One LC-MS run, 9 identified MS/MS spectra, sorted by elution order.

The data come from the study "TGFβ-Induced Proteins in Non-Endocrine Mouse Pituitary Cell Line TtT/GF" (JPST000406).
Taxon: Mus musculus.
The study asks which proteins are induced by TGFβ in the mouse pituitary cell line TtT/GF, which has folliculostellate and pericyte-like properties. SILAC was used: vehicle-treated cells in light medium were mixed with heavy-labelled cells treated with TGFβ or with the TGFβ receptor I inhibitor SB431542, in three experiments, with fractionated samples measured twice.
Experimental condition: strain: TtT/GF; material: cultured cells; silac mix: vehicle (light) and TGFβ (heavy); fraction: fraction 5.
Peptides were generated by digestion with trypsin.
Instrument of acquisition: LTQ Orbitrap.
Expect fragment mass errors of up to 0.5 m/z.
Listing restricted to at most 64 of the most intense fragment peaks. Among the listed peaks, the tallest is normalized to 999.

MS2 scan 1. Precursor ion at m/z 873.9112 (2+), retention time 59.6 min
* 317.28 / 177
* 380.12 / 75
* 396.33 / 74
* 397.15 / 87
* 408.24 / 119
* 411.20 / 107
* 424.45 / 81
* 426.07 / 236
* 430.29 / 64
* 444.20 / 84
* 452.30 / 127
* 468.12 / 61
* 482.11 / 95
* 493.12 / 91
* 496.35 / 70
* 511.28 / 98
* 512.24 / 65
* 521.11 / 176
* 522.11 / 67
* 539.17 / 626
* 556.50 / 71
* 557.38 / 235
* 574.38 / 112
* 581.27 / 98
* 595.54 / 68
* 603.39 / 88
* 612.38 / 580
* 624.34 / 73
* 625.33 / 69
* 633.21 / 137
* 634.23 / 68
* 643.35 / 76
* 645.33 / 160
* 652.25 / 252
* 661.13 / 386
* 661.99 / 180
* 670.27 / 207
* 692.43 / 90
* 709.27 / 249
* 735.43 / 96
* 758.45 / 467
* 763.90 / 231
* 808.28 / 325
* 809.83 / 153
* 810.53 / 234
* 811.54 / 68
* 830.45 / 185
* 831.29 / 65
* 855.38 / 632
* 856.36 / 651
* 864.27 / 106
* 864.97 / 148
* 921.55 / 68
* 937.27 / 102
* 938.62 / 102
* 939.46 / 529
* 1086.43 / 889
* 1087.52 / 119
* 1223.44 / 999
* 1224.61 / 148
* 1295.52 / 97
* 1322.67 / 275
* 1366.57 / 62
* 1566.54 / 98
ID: GYGFVHFETQEAAER(+6)
Est. probability: 99%
Alternatives: none in contention
Error: -1.5 ppm | Bond coverage: 12 of 14 | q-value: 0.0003 | Protein's organism: Mus musculus | Order not fixed by the main ion series: G1-Y2, A13-E14
Assigned peaks: 397.15 = a4+, 452.30 = y4+, 496.35 = a5+, 581.27 = y5+, 603.39 = y10-H2O++, 612.38 = y10++, 633.21 = a6+, 643.35 = b6-H2O+, 661.13 = b6+, 661.99 = b6+ isotope, 709.27 = y6+, 735.43 = y12++, 763.90 = y13++, 808.28 = b7+, 810.53 = y7+, 811.54 = y7+ isotope, 864.97 = precursor-H2O++, 921.55 = y8-H2O+, 937.27 = b8+, 939.46 = y8+, 1086.43 = y9+, 1087.52 = y9+ isotope, 1223.44 = y10+, 1224.61 = y10+ isotope, 1295.52 = b11+, 1322.67 = y11+, 1366.57 = b12+, 1566.54 = b14+

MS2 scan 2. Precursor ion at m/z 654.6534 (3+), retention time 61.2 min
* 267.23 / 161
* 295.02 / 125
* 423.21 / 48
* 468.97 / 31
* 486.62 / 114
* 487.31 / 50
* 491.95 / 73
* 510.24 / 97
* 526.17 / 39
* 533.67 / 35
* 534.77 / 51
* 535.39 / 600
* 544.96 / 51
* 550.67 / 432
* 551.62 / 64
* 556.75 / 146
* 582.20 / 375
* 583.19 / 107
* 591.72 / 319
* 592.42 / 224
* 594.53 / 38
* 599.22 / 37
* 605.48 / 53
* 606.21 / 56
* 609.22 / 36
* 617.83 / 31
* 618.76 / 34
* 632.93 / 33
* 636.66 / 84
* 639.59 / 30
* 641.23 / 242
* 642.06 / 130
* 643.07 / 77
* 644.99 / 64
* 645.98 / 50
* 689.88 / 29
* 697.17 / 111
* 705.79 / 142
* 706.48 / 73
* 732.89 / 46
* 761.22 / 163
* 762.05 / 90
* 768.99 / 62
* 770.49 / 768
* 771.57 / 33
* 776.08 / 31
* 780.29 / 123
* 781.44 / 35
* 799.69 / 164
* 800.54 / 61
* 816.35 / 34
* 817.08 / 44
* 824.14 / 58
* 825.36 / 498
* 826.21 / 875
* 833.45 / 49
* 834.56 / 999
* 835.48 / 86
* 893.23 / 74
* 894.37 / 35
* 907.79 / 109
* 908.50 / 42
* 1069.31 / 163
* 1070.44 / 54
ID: FFQEEVIPHHTEWEK(+6)
Est. probability: 99%
Alternatives: none in contention
Error: -1.6 ppm | Bond coverage: 7 of 14 | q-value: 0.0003 | Protein's organism: Mus musculus | Order not fixed by the main ion series: P8-K15
Assigned peaks: 295.02 = b2+, 423.21 = b3+, 486.62 = y7++ or b8-H2O++, 535.39 = y8++, 556.75 = y13+++, 591.72 = y9++, 641.23 = y10++, 705.79 = y11++, 770.49 = y12++, 780.29 = b6+, 781.44 = b6+ isotope, 825.36 = y13-H2O++, 834.56 = y13++, 893.23 = b7+, 894.37 = b7+ isotope, 907.79 = y14++, 1069.31 = y8+, 1070.44 = y8+ isotope

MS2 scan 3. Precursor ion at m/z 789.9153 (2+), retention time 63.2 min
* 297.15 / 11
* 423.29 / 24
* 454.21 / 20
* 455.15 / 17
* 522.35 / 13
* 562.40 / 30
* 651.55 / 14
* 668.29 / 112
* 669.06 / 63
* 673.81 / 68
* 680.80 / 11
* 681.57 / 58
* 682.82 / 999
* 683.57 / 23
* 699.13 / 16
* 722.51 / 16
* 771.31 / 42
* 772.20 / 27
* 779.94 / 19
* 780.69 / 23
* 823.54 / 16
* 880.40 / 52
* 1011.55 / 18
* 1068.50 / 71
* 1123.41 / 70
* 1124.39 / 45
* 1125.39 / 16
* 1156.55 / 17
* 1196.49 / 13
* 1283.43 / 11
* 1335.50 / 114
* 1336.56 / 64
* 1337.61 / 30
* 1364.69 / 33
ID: TLPAQGMGTAEVLER(+6)
Est. probability: 99%
Alternatives: none in contention
Error: -1.2 ppm | Bond coverage: 5 of 14 | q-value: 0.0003 | Protein's organism: Mus musculus | Order not fixed by the main ion series: T1-L2, P3-Q5, G6-M7, G8-E11, L13-R15
Assigned peaks: 423.29 = y3+, 522.35 = y4+, 673.81 = y13-H2O++, 682.82 = y13++, 880.40 = y8+, 1068.50 = y10+, 1156.55 = b12+, 1364.69 = y13+

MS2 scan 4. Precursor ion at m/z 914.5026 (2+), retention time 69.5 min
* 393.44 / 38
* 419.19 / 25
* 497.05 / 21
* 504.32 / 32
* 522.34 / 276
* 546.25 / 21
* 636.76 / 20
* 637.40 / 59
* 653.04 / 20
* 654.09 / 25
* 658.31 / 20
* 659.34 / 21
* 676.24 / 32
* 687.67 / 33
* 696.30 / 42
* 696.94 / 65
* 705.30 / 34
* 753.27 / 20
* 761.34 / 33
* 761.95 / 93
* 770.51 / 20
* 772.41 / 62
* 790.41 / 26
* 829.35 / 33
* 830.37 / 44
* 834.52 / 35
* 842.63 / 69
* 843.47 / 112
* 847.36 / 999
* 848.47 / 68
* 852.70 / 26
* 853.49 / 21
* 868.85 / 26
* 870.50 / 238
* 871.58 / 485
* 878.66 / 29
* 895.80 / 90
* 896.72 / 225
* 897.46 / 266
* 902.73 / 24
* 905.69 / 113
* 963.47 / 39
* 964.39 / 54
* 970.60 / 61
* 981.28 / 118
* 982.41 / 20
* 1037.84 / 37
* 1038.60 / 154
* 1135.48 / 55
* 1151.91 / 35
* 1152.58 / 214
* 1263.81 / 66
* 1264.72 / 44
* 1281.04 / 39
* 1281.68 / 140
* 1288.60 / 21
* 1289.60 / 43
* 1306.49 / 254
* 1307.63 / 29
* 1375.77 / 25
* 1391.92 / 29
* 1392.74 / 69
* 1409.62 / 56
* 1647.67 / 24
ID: AAYLQENGK(+6)PLDEVLR(+6)
Est. probability: 99%
Alternatives: none in contention
Error: -1.2 ppm | Bond coverage: 9 of 15 | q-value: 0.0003 | Protein's organism: Mus musculus | Order not fixed by the main ion series: G8-L11, E13-L15
Assigned peaks: 419.19 = b4+, 504.32 = y4-H2O+, 522.34 = y4+, 637.40 = y5+, 658.31 = b6-H2O+, 659.34 = b6-NH3+, 676.24 = b6+, 705.30 = y12++, 761.95 = y13++, 772.41 = b7-H2O+, 790.41 = b7+, 843.47 = y14++, 847.36 = y7+ or b8+, 905.69 = precursor-H2O++, 981.28 = b9+ or y8+, 1038.60 = y9+, 1135.48 = y10-NH3+, 1152.58 = y10+, 1281.68 = y11+, 1288.60 = b12-H2O+, 1289.60 = b12-NH3+, 1306.49 = b12+, 1307.63 = b12+ isotope, 1392.74 = y12-NH3+, 1409.62 = y12+, 1647.67 = b15+

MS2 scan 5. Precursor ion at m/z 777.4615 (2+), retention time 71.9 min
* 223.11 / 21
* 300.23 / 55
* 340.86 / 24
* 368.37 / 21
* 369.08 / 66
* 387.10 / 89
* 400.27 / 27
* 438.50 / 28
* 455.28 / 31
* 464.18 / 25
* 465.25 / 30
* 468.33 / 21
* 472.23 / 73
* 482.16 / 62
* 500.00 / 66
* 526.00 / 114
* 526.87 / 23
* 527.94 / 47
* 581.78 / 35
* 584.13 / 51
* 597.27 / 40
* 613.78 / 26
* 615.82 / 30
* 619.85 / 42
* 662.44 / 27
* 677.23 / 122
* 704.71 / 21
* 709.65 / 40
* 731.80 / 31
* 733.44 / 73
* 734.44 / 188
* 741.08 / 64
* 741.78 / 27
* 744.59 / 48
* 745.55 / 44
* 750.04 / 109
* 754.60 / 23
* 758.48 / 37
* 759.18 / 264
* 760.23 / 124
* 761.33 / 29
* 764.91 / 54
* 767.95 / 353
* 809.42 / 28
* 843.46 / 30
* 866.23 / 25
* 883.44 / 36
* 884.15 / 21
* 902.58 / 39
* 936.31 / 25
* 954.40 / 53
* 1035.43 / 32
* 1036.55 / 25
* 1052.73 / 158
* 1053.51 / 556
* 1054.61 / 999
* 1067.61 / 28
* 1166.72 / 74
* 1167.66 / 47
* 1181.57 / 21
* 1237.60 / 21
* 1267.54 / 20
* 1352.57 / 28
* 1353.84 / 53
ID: SLGEIPIVESEIK(+6)K(+6)
Est. probability: 99%
Alternatives: none in contention
Error: -2.0 ppm | Bond coverage: 8 of 13 | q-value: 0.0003 | Protein's organism: Mus musculus | Order not fixed by the main ion series: G3-E4, I7-V8, E9-E11
Assigned peaks: 369.08 = b4-H2O+, 387.10 = b4+, 400.27 = y3+, 472.23 = a5+, 482.16 = b5-H2O+, 597.27 = b6+, 677.23 = y12++, 734.44 = y13++, 809.42 = b8+, 1054.61 = y9+, 1267.54 = b12+, 1353.84 = y12+

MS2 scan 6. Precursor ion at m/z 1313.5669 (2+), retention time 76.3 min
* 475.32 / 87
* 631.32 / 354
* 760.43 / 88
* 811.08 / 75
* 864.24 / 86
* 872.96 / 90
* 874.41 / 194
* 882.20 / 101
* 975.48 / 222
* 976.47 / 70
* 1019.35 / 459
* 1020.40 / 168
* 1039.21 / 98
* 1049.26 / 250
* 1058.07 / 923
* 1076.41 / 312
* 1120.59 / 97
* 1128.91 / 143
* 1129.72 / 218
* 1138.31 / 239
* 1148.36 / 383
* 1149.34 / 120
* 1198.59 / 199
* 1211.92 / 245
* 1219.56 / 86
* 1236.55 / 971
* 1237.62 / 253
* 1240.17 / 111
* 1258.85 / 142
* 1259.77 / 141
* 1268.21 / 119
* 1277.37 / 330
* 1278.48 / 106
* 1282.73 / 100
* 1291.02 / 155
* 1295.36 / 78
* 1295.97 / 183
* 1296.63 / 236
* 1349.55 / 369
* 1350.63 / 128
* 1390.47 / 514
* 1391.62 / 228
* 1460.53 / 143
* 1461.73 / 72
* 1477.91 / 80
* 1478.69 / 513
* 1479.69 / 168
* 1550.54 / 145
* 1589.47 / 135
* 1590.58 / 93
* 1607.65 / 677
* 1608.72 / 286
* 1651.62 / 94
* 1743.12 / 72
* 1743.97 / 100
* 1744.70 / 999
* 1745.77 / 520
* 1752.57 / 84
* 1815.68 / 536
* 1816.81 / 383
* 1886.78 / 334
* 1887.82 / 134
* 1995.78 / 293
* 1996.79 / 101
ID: FGFC(cam)PMAAHEEIC(cam)TTNEGVMYR(+6)
Est. probability: 99%
Alternatives: none in contention
Error: -0.9 ppm | Bond coverage: 16 of 21 | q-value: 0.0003 | Protein's organism: Mus musculus | Order not fixed by the main ion series: F3-C4, P5-M6, G18-V19, M20-R22
Assigned peaks: 475.32 = y3+, 631.32 = y5+, 760.43 = y6+, 811.08 = b7+, 864.24 = b8-H2O+, 872.96 = y14++, 874.41 = y7+, 882.20 = b8+, 975.48 = y8+, 976.47 = y8+ isotope, 1019.35 = b9+, 1020.40 = b9+ isotope, 1058.07 = y18++, 1076.41 = y9+, 1128.91 = y19-H2O++, 1148.36 = b10+, 1149.34 = b10+ isotope, 1211.92 = y20++, 1236.55 = y10+, 1237.62 = y10+ isotope, 1240.17 = y21++, 1277.37 = b11+, 1278.48 = b11+ isotope, 1349.55 = y11+, 1350.63 = y11+ isotope, 1390.47 = b12+, 1391.62 = b12+ isotope, 1460.53 = y12-H2O+, 1478.69 = y12+, 1479.69 = y12+ isotope, 1550.54 = b13+, 1607.65 = y13+, 1608.72 = y13+ isotope, 1651.62 = b14+, 1744.70 = y14+, 1745.77 = y14+ isotope, 1752.57 = b15+, 1815.68 = y15+, 1816.81 = y15+ isotope, 1886.78 = y16+, 1887.82 = y16+ isotope, 1995.78 = b17+, 1996.79 = b17+ isotope

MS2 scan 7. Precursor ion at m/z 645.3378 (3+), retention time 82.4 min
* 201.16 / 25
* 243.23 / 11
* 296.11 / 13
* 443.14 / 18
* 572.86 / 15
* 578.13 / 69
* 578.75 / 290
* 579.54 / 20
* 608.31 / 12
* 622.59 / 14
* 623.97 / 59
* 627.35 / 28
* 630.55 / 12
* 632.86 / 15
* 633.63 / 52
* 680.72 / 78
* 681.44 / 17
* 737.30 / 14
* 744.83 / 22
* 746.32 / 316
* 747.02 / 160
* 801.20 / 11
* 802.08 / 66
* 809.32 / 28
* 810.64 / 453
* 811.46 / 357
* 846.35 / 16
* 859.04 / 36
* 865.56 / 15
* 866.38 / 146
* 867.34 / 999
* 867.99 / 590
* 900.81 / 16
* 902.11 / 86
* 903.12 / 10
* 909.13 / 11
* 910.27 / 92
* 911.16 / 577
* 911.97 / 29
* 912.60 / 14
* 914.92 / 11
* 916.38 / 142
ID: ISIEMNGTLEDQLSHLK(+6)
Est. probability: 90%
Alternatives: none in contention
Error: -0.3 ppm | Bond coverage: 6 of 16 | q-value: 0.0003 | Protein's organism: Mus musculus | Order not fixed by the main ion series: G7-K17
Assigned peaks: 201.16 = b2+, 578.75 = y15+++, 623.97 = y11++, 680.72 = y12++, 746.32 = y13++, 802.08 = y14-H2O++, 810.64 = y14++, 867.34 = y15++, 902.11 = y16-H2O++, 911.16 = y16++

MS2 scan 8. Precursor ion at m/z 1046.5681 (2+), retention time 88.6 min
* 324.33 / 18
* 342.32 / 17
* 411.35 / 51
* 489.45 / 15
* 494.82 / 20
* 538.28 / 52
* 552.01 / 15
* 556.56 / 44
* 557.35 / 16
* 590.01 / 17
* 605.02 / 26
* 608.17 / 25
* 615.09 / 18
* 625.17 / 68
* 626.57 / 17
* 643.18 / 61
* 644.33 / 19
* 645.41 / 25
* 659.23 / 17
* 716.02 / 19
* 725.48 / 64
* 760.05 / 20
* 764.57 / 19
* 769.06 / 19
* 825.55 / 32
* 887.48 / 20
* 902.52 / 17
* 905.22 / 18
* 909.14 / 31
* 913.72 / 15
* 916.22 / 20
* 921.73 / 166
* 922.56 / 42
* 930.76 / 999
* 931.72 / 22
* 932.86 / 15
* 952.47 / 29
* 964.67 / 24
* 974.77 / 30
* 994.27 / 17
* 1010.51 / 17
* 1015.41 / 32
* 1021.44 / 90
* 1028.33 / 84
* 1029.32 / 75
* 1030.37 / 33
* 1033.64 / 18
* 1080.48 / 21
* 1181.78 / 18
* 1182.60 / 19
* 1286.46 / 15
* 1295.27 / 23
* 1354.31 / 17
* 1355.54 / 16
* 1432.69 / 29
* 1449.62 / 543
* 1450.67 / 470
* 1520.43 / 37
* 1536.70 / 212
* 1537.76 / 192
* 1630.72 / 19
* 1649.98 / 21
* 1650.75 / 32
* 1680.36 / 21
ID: TMPILSPGNTQTLTELELK(+6)
Est. probability: 99%
Alternatives: none in contention
Error: -0.6 ppm | Bond coverage: 6 of 18 | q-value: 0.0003 | Protein's organism: Mus musculus | Order not fixed by the main ion series: T1-M2, P3-I4, P7-T10, T12-K19
Assigned peaks: 538.28 = b5-H2O+, 625.17 = b6-H2O+, 643.18 = b6+, 644.33 = b6+ isotope, 725.48 = y13++, 825.55 = y15++, 921.73 = y17-H2O++, 930.76 = y17++, 952.47 = y8+, 1080.48 = y9+, 1432.69 = y13-NH3+, 1449.62 = y13+, 1450.67 = y13+ isotope, 1536.70 = y14+, 1537.76 = y14+ isotope, 1649.98 = y15+

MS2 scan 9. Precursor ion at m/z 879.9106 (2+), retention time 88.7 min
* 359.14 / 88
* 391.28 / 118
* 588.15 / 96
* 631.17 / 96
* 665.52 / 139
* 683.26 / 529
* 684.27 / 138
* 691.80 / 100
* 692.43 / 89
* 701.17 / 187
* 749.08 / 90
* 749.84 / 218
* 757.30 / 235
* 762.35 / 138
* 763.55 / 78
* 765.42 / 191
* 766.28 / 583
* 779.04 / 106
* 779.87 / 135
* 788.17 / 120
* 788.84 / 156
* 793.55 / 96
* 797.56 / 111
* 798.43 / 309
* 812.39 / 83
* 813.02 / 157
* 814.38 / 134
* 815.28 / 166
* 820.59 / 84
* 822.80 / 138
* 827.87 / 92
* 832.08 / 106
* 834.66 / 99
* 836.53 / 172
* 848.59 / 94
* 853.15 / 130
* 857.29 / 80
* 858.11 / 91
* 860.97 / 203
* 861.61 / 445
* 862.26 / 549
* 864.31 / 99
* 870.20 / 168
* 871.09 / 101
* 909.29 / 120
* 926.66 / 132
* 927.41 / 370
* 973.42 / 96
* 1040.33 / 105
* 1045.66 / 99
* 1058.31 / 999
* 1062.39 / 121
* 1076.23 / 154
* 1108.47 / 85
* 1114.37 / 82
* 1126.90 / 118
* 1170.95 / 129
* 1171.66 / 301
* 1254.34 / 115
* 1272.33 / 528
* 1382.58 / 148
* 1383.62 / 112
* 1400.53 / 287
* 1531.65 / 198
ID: NLMQTLMEDYETHK(+6)
Est. probability: 99%
Alternatives: none in contention
Error: +0.4 ppm | Bond coverage: 10 of 13 | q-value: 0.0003 | Protein's organism: Mus musculus | Order not fixed by the main ion series: Y10-E11, T12-K14
Assigned peaks: 359.14 = b3+, 391.28 = y3+, 588.15 = b5+, 683.26 = y5+, 701.17 = b6+, 766.28 = y12++, 798.43 = y6+, 814.38 = b7-H2O+, 815.28 = b7-NH3+, 822.80 = y13++, 909.29 = y7-H2O+, 927.41 = y7+, 1040.33 = y8-H2O+, 1058.31 = y8+, 1076.23 = b9+, 1171.66 = y9+, 1272.33 = y10+, 1382.58 = y11-H2O+, 1383.62 = y11-H2O+ isotope, 1400.53 = y11+, 1531.65 = y12+